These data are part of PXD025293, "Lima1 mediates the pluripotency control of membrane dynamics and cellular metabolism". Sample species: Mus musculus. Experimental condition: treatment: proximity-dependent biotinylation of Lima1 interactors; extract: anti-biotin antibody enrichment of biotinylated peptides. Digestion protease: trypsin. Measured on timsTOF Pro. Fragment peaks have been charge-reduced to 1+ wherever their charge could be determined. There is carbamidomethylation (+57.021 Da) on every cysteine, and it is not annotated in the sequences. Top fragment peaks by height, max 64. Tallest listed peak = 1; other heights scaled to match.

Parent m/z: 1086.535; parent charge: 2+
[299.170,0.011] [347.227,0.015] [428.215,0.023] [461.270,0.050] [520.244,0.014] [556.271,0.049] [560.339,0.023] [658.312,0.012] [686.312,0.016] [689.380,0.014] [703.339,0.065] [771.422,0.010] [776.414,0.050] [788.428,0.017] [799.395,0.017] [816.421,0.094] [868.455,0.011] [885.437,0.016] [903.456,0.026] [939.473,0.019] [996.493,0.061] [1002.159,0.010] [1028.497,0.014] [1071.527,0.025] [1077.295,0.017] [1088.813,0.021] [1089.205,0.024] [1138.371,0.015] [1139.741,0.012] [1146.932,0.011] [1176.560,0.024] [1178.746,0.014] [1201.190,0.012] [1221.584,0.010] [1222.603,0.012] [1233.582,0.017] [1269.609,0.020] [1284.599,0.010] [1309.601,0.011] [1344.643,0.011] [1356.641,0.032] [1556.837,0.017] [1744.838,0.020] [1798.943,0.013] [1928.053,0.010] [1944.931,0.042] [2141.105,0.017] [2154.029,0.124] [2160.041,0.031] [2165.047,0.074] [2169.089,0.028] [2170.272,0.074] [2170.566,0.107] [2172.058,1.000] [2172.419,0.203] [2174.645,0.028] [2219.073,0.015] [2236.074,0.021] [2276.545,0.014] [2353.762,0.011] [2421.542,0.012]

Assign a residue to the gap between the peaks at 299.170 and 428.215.
The gap amounts to 129.045; the matching residue is glutamate (E) at residue mass 129.043.

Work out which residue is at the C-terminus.
K, lysine.

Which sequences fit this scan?
NIAEQFLSWSGYSEVNLSK (99%)

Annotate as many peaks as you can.
2172.06 is precursor; 816.42 is b7; 703.34 is b6; 996.49 is y9; 461.27 is y4; 776.41 is y7; 556.27 is b5; 1944.93 is y17; 1356.64 is y12; 903.46 is b8; 1071.53 is b9-H2O; 1176.56 is b10; 428.22 is b4; 560.34 is y5; 1269.61 is y11; 1744.84 is y15; 939.47 is y8; 1233.58 is b11; 799.40 is b7-NH3; 788.43 is a7; 686.31 is b6-NH3; 885.44 is b8-H2O; 347.23 is y3; 689.38 is y6; 299.17 is b3

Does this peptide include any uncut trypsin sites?
No missed sites.

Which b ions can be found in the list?
b3, b4, b5, b6, b7, b8, b10 and b11.